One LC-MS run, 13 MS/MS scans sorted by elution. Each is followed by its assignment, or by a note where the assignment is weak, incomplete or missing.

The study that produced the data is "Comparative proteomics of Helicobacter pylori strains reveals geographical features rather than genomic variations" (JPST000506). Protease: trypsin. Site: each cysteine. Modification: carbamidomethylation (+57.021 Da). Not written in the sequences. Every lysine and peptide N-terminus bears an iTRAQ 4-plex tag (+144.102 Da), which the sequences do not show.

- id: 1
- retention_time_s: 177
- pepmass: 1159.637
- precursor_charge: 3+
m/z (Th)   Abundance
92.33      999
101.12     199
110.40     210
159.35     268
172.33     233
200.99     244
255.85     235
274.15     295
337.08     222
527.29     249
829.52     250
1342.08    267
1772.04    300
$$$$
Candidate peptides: {"EEWKGQAETNKILNTSSVIPVDGLCVR with an M+1 precursor": "tentative"}
Annotation: 274.15 is b1+ +E

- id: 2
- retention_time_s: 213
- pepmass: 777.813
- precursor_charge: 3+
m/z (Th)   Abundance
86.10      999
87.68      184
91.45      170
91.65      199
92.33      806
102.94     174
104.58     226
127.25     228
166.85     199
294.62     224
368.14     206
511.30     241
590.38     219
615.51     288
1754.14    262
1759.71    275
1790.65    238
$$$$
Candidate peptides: {"LLPNKPVEVIDSLLYGK with an M+1 precursor": "tentative"}
Annotation: 511.30 is y3+ +YGK, 590.38 is b8++, 86.10 is L/I immonium

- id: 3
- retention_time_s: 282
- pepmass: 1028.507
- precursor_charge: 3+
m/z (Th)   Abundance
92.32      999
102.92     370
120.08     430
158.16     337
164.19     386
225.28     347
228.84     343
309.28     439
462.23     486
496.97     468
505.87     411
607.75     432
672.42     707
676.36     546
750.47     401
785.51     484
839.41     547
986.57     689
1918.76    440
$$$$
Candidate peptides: {"PVIFALSNPTAQAECTAEEAYTLTEGR": "tentative"}
Annotation: 462.23 is y4+, 676.36 is y6+ +TL, 839.41 is y7+ +Y, 672.42 is b5+, 785.51 is b6+ +L, 986.57 is b8+ +SN, 120.08 is F immonium

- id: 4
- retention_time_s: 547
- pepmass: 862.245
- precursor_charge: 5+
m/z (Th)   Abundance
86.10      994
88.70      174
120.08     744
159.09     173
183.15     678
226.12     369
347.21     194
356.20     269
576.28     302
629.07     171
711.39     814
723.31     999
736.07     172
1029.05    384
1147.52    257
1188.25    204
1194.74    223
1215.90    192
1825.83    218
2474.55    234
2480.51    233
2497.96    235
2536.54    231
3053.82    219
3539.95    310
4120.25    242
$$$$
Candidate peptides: {"TTNDM[Oxidation]PIVDPQGFDALNLFPLQINPHFTNALPEGHK with an M+1 precursor": "tentative", "TTNDM[Oxidation]PIVDPQGFDALN[Deamidated]LFPLQINPHFTNALPEGHK": "doubtful"}
Annotation for the leading candidate: 711.39 is y5+, 356.20 is y5++, 1029.05 is y17++, 347.21 is b2+ +TT, 576.28 is b4+ +ND, 723.31 is b5+ +M[Oxidation], 226.12 is int(PQ), 86.10 is L/I immonium, 120.08 is F immonium

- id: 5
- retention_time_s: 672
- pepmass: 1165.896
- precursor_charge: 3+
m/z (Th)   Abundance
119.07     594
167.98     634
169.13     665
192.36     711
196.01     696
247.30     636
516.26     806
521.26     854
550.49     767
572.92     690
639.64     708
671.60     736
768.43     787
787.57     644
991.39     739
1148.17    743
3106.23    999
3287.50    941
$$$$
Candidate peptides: {"NDAAPEDIAAIVIEPVQGEGGFYASSPAFMQR with an M+1 precursor": "doubtful", "NDAAPEDIAAIVIEPVQ[Deamidated]GEGGFYASSPAFMQR": "doubtful", "NDAAPEDIAAIVIEPVQGEGGFYASSPAFMQ[Deamidated]R": "doubtful"}
Annotation for the leading candidate: 516.26 is b4+

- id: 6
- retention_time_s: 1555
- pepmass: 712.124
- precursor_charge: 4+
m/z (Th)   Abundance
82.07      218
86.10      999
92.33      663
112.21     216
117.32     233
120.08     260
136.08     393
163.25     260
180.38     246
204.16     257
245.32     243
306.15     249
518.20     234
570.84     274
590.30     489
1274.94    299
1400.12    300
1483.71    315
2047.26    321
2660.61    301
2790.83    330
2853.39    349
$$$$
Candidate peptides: {"ADVDKLPIPDPEDELGYVMNAVR with an M+1 precursor": "tentative"}
Annotation: 590.30 is y5+, 570.84 is b8++, 86.10 is L/I immonium, 136.08 is Y immonium

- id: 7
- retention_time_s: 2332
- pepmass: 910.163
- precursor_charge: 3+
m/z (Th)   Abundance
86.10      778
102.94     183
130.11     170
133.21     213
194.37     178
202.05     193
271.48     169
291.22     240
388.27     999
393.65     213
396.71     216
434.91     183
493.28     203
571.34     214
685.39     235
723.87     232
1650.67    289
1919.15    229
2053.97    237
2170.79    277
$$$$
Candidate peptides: {"NLEALALDLM[Oxidation]EPEQAVDLTLPK with an M+1 precursor": "tentative", "QGVEVKNAKSEEEQTSSSSK": "doubtful"}
Annotation for the leading candidate: 291.22 is y1+ +K, 388.27 is y2+ +P, 685.39 is b5+, 86.10 is L/I immonium

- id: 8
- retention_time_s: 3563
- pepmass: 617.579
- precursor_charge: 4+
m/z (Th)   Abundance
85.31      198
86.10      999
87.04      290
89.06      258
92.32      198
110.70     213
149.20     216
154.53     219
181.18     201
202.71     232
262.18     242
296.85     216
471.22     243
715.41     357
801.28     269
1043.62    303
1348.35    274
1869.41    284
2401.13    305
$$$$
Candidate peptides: {"LNLTEVEGLADLIHAETEAQR with an M+1 precursor": "tentative"}
Annotation: 471.22 is y8++, 715.41 is b5+, 86.10 is L/I immonium

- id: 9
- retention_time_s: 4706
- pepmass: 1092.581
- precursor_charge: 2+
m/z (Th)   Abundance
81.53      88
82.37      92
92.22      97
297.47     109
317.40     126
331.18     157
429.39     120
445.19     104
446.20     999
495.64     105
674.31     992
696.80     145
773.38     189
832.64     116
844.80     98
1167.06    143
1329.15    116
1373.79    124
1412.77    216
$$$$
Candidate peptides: {"AN[Deamidated]DIDVPAALIDSEIDVLR": "tentative"}
Annotation: 331.18 is b2+ +AN[Deamidated], 446.20 is b3+ +D, 674.31 is b5+ +ID, 773.38 is b6+ +V

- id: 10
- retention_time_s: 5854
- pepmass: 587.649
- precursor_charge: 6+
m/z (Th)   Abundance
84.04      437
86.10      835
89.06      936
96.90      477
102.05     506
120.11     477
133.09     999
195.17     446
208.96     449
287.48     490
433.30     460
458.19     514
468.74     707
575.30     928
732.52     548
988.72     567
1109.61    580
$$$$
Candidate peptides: no peptide assigned

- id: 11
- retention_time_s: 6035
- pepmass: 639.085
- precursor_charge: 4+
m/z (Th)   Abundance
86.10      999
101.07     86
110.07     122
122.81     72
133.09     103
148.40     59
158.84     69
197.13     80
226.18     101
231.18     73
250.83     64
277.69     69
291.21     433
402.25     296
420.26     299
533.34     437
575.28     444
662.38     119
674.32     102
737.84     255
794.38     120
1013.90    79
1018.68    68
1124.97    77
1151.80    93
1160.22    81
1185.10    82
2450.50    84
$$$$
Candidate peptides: {"DSLDPSFTHAM[Oxidation]QLLTAEIEK with an M+3 precursor": "leaning"}
Annotation: 291.21 is y1+ +K, 420.26 is y2+ +E, 533.34 is y3+ +I, 662.38 is y4+ +E, 575.28 is b4+, 402.25 is y2-H2O+, 86.10 is L/I immonium, 101.07 is Q immonium, 110.07 is H immonium

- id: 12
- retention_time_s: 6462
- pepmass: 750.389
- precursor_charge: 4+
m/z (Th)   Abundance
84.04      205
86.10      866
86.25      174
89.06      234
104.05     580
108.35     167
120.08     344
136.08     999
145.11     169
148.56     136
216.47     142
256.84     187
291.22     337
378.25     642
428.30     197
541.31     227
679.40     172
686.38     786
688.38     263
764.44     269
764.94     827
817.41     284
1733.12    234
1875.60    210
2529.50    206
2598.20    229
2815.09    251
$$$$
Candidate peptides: {"GLIEEM[Oxidation]ASAYEDPKEVIEFYSK with an M+2 precursor": "fairly confident"}
Annotation: 291.22 is y1+ +K, 378.25 is y2+ +S, 541.31 is y3+ +Y, 688.38 is y4+ +F, 817.41 is y5+ +E, 764.44 is y10++, 428.30 is b3+ +GLI, 686.38 is b5+ +EE, 84.04 is E-H2O immonium, 86.10 is L/I immonium, 104.05 is M immonium, 120.08 is F immonium, 136.08 is Y immonium, 764.94 is y10++ isotope

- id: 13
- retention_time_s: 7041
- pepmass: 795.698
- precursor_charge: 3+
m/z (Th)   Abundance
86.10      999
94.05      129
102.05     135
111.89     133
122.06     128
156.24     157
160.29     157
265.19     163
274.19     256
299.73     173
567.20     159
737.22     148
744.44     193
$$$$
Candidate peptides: {"CDM[Oxidation]VDDEELLELVEMEVR with an M+1 precursor": "tentative"}
Annotation: 274.19 is y2+ +VR, 567.20 is b3+ +CDM[Oxidation], 86.10 is L/I immonium, 102.05 is E immonium